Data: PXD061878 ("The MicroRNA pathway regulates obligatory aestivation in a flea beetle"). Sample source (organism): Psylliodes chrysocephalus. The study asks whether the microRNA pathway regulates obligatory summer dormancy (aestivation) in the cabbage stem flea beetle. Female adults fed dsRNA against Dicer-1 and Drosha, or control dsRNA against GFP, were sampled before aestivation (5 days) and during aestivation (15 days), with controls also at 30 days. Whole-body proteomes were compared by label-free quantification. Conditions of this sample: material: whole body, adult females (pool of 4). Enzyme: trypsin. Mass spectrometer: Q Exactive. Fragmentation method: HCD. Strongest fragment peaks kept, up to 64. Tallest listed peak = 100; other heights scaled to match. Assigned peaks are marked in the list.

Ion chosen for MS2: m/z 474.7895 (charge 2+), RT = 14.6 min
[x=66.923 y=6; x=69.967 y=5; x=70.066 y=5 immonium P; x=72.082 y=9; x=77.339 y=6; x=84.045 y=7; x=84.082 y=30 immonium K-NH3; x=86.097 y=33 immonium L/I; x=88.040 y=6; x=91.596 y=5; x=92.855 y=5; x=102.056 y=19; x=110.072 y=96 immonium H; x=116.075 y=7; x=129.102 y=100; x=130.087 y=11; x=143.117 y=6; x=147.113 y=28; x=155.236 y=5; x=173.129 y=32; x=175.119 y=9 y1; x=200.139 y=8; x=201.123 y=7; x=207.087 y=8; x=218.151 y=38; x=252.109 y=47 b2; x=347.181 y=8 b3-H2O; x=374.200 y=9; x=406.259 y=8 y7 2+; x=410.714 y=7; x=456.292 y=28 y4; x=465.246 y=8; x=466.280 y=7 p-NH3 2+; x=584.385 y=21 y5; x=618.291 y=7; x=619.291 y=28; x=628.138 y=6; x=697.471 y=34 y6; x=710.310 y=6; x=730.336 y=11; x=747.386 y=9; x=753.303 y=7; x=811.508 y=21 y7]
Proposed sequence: HNLKPLAR
Certainty: 0.98
Molecular formula: C42H73N15O10; Monoisotopic mass: 947.5665 Da; Matched intensity: 45%; Measured neutral mass: 947.564 Da; Order not fixed by the main ion series: P5-A7